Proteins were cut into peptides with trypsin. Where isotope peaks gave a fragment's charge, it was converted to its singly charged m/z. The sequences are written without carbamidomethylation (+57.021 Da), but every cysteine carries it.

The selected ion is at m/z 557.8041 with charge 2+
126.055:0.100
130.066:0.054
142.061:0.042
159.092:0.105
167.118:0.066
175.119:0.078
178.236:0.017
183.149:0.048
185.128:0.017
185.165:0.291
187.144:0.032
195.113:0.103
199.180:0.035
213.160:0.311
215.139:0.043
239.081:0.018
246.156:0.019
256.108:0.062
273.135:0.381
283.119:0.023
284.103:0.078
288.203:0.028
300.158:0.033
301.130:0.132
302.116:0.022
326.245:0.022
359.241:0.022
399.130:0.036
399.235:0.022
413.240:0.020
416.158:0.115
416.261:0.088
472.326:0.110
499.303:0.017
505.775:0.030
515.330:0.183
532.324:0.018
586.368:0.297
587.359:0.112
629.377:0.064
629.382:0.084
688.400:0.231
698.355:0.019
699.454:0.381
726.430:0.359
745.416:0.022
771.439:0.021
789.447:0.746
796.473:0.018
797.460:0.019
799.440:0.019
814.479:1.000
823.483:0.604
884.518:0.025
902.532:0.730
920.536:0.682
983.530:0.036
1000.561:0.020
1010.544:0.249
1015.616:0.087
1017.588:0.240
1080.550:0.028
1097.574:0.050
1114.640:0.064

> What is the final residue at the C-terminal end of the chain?
Arginine (R).

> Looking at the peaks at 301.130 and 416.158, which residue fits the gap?
The gap amounts to 115.028; the matching residue is aspartate (D) at residue mass 115.027.

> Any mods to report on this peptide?
None.

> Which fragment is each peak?
  175.119 y1
  288.203 y2
  416.261 y3
  515.330 y4
  586.368 y5
  699.454 y6
  814.479 y7
  1000.561 y8
  301.130 b2
  416.158 b3
  399.235 y3-17
  796.473 y7-18
  797.460 y7-17
  983.530 y8-17
  283.119 b2-18
  284.103 b2-17
  399.130 b3-17
  273.135 a2
  300.158 int DLA
  159.092 imm W

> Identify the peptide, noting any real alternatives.
#1 NWDLAVQLR [99%]

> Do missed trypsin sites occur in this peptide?
No missed sites.

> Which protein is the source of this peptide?
ATP-dependent 6-phosphofructokinase (LOC118270306, A0A2H1W9K4, Spodoptera frugiperda), residues 368 to 376 (shared; other genes: 1).

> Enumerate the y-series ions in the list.
y1, y2, y3, y4, y5, y6, y7 and y8.

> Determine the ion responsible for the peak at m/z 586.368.
Ion y5 is the peak at m/z 586.368: the last 5 residues (AVQLR), charge 1+.